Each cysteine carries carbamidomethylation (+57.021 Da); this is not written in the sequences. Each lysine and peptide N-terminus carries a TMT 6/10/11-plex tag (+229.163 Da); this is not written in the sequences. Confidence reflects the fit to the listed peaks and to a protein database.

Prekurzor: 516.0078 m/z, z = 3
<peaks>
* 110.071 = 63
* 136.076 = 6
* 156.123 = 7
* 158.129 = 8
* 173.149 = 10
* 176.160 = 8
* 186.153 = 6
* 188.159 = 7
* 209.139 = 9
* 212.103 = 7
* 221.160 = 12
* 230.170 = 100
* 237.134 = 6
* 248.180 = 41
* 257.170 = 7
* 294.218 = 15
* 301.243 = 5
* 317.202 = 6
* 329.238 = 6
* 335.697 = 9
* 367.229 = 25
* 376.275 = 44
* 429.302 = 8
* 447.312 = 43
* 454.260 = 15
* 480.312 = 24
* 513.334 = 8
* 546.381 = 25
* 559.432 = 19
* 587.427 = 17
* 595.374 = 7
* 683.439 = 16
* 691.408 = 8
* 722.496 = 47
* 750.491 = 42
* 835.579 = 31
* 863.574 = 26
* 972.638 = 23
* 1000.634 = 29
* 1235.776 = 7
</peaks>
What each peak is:
imm. H	110.071
imm. Y	136.076
internal-HV-CO	209.139
tag ion	230.170
internal-HV	237.134
b1++	294.218
y1	376.275
y2-H2O	429.302
y2	447.312
y3	546.381
a1	559.432
b1	587.427
y4	683.439
a2	722.496
b2	750.491
a3	835.579
b3	863.574
a4	972.638
b4	1000.634
Sequence: KYIHVAK (almost certain)
Modifications: only the fixed ones
Chemical formula: C65[13C]12H127N14[15N]3O15
Error: +0.3 ppm
Explained intensity: 71%
Bonds covered: 6 of 6
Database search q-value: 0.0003

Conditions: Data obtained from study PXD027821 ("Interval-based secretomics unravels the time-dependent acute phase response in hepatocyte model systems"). In terms of species, the sample is from Homo sapiens. Protein cleavage by trypsin. Mass spectrometer used: Q Exactive.